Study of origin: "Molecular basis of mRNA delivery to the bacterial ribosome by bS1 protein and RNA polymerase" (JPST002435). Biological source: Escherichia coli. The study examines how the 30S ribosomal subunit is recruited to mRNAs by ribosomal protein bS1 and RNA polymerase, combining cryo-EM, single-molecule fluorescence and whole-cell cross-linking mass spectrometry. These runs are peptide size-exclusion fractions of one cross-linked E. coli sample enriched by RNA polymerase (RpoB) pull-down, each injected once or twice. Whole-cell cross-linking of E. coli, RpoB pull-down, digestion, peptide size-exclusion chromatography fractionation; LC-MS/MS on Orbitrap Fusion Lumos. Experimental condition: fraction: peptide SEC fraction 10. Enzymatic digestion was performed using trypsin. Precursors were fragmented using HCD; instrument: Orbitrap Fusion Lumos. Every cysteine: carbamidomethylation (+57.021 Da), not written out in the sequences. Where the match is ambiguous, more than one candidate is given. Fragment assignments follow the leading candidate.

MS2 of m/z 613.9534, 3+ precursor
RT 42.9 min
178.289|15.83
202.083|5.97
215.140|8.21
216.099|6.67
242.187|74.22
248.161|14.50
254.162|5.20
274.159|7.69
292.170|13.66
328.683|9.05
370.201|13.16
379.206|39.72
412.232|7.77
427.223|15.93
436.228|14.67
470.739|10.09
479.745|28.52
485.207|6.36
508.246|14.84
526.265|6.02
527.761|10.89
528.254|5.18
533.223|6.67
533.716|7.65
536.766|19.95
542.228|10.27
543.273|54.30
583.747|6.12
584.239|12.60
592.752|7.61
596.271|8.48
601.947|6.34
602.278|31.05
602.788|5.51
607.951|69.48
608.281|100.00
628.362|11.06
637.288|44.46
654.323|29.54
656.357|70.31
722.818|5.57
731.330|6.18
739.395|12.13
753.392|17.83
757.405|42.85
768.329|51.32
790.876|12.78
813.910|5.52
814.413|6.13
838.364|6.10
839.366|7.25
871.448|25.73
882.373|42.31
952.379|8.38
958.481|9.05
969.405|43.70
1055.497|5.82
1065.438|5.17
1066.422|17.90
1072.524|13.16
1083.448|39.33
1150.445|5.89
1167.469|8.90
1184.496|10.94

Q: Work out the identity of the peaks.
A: {"608.28": "parent-NH3+++", "656.36": "b6+", "607.95": "parent-H2O+++", "543.27": "b5+", "768.33": "y6+", "637.29": "y5+", "969.41": "y8+", "757.41": "b7+", "882.37": "y7+", "379.21": "y3+", "1083.45": "y9+", "479.75": "b9++", "871.45": "b8+", "536.77": "b10++", "1066.42": "y9-NH3+", "427.22": "b8-H2O++", "508.25": "y4+", "436.23": "b8++", "248.16": "y2+", "370.20": "b7-H2O++", "1072.52": "b10+", "584.24": "y10-NH3++", "739.40": "b7-H2O+", "628.36": "a6+", "1184.50": "y10+", "527.76": "b10-H2O++", "542.23": "y9++", "470.74": "b9-H2O++", "328.68": "b6++", "958.48": "b9+", "1167.47": "y10-NH3+", "952.38": "y8-NH3+", "215.14": "internal-LT", "412.23": "b4+", "533.72": "y9-NH3++", "592.75": "y10++", "533.22": "y9-H2O++", "216.10": "internal-TN", "485.21": "y8++", "731.33": "b13++", "583.75": "y10-H2O++", "838.36": "b15-H2O++", "202.08": "internal-NS", "1055.50": "b10-NH3+", "722.82": "b13-NH3++", "254.16": "b2+", "528.25": "b10-NH3++", "1065.44": "y9-H2O+"}

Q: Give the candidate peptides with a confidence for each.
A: RPTGMLTNSNMEEMTK (confidence 0.99)

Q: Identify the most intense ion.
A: m/z 608.281 is labelled parent-NH3+++, which refers to the whole peptide after loss of ammonia.

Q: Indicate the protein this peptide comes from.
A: Replicative helicase loader DnaC (dnaC, P0AEF2), residues 196 to 211.

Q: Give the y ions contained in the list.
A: y2, y3, y4, y5, y6, y7, y8, y9 and y10.